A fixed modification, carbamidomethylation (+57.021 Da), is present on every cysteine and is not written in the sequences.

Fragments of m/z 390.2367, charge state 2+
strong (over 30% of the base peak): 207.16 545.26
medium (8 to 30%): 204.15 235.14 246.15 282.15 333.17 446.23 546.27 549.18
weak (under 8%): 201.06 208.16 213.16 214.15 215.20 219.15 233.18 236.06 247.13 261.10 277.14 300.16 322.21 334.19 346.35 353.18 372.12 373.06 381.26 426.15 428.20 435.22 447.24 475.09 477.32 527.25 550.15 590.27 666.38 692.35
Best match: SFVLSVK
Assignment confidence: 99%
Alternative assignments: none
Modifications: none
Chemical formula: C37H62N8O10
Matched intensity: 68%
Bonds covered: 5 of 6
Protein match: Plipastatin synthase subunit D (ppsD, P94459)
Protein positions: 413-419
Matched peaks:
207.16  a2
235.14  b2
246.15  y2
333.17  y3
381.26  p-H2O++
428.20  y4-H2O
446.23  y4
447.24  b4
527.25  y5-H2O
545.26  y5
546.27  y5 iso1
692.35  y6

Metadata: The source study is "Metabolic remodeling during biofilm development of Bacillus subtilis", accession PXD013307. The sample was taken from Bacillus subtilis subsp. subtilis NCIB 3610 = ATCC 6051 = DSM 10. Enzymatic digestion was performed using trypsin. Fragmentation by HCD. MS2 resolution: low (0.5 m/z tolerance).